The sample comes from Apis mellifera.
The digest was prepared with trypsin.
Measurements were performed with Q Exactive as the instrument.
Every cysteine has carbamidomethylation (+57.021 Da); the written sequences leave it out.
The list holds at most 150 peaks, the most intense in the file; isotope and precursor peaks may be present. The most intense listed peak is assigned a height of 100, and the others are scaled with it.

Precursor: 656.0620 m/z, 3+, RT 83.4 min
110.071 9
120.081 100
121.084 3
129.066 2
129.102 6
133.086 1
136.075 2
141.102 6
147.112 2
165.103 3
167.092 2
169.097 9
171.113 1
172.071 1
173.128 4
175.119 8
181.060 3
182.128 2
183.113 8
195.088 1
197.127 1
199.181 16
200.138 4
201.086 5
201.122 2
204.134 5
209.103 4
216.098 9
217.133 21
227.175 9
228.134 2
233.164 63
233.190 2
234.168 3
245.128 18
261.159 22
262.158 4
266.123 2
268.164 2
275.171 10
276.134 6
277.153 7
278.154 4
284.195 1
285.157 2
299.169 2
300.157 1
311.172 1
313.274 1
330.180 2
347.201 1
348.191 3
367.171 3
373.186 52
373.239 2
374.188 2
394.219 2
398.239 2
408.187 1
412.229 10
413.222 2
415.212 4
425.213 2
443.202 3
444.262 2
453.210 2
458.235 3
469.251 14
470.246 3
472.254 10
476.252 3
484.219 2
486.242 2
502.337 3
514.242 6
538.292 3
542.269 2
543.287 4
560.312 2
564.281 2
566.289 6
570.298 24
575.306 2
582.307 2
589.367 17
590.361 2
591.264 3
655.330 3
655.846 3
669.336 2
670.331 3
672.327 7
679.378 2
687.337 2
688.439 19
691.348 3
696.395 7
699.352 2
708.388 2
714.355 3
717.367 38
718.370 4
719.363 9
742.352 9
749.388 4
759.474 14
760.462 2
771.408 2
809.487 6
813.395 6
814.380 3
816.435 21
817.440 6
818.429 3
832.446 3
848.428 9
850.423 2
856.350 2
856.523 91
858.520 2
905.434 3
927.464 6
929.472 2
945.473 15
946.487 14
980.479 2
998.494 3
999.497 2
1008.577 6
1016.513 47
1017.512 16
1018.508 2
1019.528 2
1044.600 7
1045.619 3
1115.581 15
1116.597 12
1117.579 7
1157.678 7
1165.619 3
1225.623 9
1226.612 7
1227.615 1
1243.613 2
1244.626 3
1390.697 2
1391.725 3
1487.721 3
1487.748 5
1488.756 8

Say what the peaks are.
- 175.119: y1
- 502.337: y4
- 589.367: y5
- 688.439: y6
- 759.474: y7
- 856.523: y8
- 1044.600: y10
- 1157.678: y11
- 227.175: b2
- 696.395: b7
- 809.487: b8
- 679.378: b7-NH3
- 199.181: a2
- 268.164: internal-PAV
- 284.195: internal-IIG
- 285.157: internal-NGI
- 299.169: internal-IGQ
- 398.239: internal-NGIL

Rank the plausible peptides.
- LIIGQNGILSTPAVSTIIR | 99%

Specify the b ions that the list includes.
b2, b7 and b8.

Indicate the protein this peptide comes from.
phosphoglucomutase (alpha-D-glucose-1,6-bisphosphate-dependent) (411897, A0A7M7TF99), residues 87 to 105.